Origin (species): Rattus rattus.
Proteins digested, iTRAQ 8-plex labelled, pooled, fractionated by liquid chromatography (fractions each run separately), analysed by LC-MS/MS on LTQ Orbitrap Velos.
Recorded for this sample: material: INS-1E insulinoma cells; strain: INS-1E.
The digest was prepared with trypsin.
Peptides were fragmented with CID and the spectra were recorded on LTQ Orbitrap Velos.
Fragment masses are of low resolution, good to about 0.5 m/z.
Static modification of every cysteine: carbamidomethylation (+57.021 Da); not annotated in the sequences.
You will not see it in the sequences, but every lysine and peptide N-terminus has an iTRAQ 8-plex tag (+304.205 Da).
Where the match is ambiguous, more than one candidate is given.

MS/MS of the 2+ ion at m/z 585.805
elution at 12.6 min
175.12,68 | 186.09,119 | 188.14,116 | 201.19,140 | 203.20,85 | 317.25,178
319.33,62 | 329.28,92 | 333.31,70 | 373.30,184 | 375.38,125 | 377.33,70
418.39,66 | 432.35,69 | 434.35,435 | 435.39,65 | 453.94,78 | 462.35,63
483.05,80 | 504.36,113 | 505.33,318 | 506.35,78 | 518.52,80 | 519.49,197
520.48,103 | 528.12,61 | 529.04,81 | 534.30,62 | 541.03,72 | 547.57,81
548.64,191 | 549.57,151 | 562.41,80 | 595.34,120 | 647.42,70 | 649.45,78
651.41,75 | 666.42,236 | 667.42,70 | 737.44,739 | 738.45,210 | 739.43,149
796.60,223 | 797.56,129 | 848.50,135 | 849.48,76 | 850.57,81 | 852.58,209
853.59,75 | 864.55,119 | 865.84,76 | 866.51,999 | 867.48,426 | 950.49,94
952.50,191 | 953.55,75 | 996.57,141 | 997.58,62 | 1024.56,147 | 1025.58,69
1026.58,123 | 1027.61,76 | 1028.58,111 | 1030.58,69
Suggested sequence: EAAYQER
Estimated confidence: 98%
Modifications: only the fixed ones
Formula: C43[13C]7H79N14[15N]O17
Theoretical neutral mass: 1169.5984 Da
Bonds covered: 5 of 6
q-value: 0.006
Residues whose order the peaks leave open: Q5-E6
Annotation:
175.12,68 (y1+) | 186.09,119 (unknown) | 188.14,116 (unknown) | 201.19,140 (unknown) | 203.20,85 (unknown) | 317.25,178 (unknown)
319.33,62 (unknown) | 329.28,92 (unknown) | 333.31,70 (unknown) | 373.30,184 (unknown) | 375.38,125 (unknown) | 377.33,70 (unknown)
418.39,66 (unknown) | 432.35,69 (y3+) | 434.35,435 (b1+) | 435.39,65 (b1+ isotope) | 453.94,78 (unknown) | 462.35,63 (unknown)
483.05,80 (unknown) | 504.36,113 (unknown) | 505.33,318 (b2+) | 506.35,78 (b2+ isotope) | 518.52,80 (unknown) | 519.49,197 (unknown)
520.48,103 (unknown) | 528.12,61 (unknown) | 529.04,81 (unknown) | 534.30,62 (unknown) | 541.03,72 (unknown) | 547.57,81 (unknown)
548.64,191 (unknown) | 549.57,151 (unknown) | 562.41,80 (unknown) | 595.34,120 (y4+) | 647.42,70 (unknown) | 649.45,78 (y5-NH3+)
651.41,75 (unknown) | 666.42,236 (y5+) | 667.42,70 (y5+ isotope) | 737.44,739 (y6+) | 738.45,210 (y6+ isotope) | 739.43,149 (unknown)
796.60,223 (unknown) | 797.56,129 (unknown) | 848.50,135 (unknown) | 849.48,76 (unknown) | 850.57,81 (b5-NH3+) | 852.58,209 (unknown)
853.59,75 (unknown) | 864.55,119 (unknown) | 865.84,76 (unknown) | 866.51,999 (unknown) | 867.48,426 (unknown) | 950.49,94 (unknown)
952.50,191 (unknown) | 953.55,75 (unknown) | 996.57,141 (b6+) | 997.58,62 (b6+ isotope) | 1024.56,147 (unknown) | 1025.58,69 (unknown)
1026.58,123 (unknown) | 1027.61,76 (unknown) | 1028.58,111 (unknown) | 1030.58,69 (unknown)